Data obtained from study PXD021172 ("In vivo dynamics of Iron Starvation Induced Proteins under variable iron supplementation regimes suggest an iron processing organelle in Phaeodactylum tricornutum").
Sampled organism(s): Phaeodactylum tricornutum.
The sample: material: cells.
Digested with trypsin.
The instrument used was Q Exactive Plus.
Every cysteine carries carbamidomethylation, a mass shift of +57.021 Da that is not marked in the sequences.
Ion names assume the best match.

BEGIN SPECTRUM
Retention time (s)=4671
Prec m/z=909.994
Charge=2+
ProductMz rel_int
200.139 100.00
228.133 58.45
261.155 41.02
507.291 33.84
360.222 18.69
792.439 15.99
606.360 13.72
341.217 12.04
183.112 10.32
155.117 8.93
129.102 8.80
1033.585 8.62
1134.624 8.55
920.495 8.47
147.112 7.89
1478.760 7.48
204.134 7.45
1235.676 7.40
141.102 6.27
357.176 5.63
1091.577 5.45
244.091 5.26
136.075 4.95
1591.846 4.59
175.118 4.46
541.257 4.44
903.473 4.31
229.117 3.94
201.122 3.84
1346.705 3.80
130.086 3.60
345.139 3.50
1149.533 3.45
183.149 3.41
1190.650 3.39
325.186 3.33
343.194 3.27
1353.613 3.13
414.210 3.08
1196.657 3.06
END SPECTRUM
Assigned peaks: 147.112 y1+ +K, 204.134 y2+ +G, 261.155 y3+ +G, 360.222 y4+ +V, 507.291 y5+ +F, 606.360 y6+ +V, 792.439 y7+ +W, 920.495 y8+ +Q, 1033.585 y9+ +L, 1134.624 y10+ +T, 1235.676 y11+ +T, 1478.760 y13+ +DQ, 1591.846 y14+ +I, 228.133 b2+ +NI, 341.217 b3+ +I, 129.102 y1-H2O+, 130.086 y1-NH3+, 343.194 y4-NH3+, 903.473 y8-NH3+, 1346.705 y12-NH3+, 200.139 a2+, 201.122 internal ID-CO, 229.117 internal ID, 244.091 internal DQ, 345.139 internal DQT, 357.176 internal IDQ, 414.210 internal QWV
Top hit: NIIDQTTLQWVFVGGK
Probability correct: 0.99
Modified residues: none
Calculated mass: 1817.9676 Da
Intensity explained: 86%
Bonds covered: 13 of 15
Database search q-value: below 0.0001
Source protein: ArsA/GET3 Anion-transporting ATPase-like domain-containing protein (PTTT1_LOCUS19822, A0A8J9TKK7)
Organism: Phaeodactylum tricornutum
Order not shown by the fragments: N1-I2, D4-Q5